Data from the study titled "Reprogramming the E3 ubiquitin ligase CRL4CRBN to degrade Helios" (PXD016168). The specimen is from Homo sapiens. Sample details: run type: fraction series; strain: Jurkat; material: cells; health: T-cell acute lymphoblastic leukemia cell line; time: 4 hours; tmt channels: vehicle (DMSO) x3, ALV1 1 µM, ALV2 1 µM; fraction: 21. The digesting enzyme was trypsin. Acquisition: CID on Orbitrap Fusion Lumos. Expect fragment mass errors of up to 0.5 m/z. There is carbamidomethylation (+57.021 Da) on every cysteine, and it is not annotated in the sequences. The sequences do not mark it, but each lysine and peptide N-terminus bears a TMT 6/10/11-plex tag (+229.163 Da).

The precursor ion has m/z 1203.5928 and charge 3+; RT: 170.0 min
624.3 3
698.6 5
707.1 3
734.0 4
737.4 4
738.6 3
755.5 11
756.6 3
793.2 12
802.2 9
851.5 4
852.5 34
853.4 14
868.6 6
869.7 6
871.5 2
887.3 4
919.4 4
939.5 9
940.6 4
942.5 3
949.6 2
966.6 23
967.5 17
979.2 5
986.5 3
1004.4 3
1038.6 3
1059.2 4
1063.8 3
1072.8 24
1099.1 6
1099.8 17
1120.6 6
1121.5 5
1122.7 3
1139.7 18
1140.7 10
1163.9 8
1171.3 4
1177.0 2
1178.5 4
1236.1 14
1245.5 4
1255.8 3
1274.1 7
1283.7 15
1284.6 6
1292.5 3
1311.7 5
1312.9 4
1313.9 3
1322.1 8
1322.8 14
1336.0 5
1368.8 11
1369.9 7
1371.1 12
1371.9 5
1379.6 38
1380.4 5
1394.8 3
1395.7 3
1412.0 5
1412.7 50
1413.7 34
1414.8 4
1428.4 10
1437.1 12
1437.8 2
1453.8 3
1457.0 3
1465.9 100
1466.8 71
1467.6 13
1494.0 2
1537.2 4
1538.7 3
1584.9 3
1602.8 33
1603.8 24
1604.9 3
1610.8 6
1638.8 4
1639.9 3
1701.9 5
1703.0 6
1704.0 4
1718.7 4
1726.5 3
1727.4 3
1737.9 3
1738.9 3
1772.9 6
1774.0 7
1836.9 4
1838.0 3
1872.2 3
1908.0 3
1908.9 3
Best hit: CFSIDNPGYEPEVVAVHPGGDTVAIGGVD(-18.01)GNVR
Assignment confidence: favoured
Precursor neutral mass: 3607.757 Da
Peaks accounted for:
y7	698.6
y8	755.5
y9	868.6
y10	939.5
y11	1038.6
y12	1139.7
y14	1311.7
y15	1368.8
y16	1465.9
y17	1602.8
y17²⁺	802.2
y18	1701.9
y19	1772.9
y20	1872.2
y27²⁺	1322.1
y28²⁺	1379.6
y29²⁺	1437.1
b5	852.5
b6	966.6
b8	1120.6
b9	1283.7
b10	1412.7
b12	1638.8
b13	1737.9
b14	1836.9
b15	1908.0
b17²⁺	1072.8
y17-H2O	1584.9
y17-H2O²⁺	793.2
b10-NH3	1395.7
b24²⁺ or y28-NH3²⁺	1371.1
y8 iso1	756.6
b5 iso1	853.4
y10 iso1	940.6
b6 iso1	967.5
y12 iso1	1140.7
b9 iso1	1284.6
y15 iso1	1369.9
b10 iso1	1413.7
y16 iso1	1466.8
y17 iso1	1603.8
b12 iso1	1639.9
y18 iso1	1703.0
b13 iso1	1738.9
y19 iso1	1774.0
b14 iso1	1838.0
b15 iso1	1908.9